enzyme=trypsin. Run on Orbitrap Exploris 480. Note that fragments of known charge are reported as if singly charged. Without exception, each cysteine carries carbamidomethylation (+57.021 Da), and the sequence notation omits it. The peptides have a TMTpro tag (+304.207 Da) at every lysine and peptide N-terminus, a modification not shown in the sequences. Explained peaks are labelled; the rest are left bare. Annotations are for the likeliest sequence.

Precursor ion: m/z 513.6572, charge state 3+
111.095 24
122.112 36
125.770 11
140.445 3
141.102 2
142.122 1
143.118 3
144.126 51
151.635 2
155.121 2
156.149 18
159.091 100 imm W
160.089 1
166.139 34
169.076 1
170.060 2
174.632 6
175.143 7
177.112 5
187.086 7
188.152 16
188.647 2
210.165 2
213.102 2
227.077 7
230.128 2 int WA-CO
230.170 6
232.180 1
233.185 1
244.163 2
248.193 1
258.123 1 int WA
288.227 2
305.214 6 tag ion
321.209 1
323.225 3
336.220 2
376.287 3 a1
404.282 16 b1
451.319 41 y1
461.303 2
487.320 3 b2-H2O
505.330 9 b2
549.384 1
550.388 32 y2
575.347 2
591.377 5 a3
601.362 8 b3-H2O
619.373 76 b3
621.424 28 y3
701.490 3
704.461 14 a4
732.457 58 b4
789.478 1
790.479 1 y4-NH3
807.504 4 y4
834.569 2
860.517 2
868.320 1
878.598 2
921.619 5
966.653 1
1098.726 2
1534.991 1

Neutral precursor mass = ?
Neutral mass = 3 × (m/z − 1.00728) = 1537.950 Da.

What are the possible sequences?
VTNLWAVK
Assignment confidence: very high

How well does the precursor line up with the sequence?
The mass error is +1.3 ppm, as the calculated m/z is 513.6565.

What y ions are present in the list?
y1, y2, y3 and y4.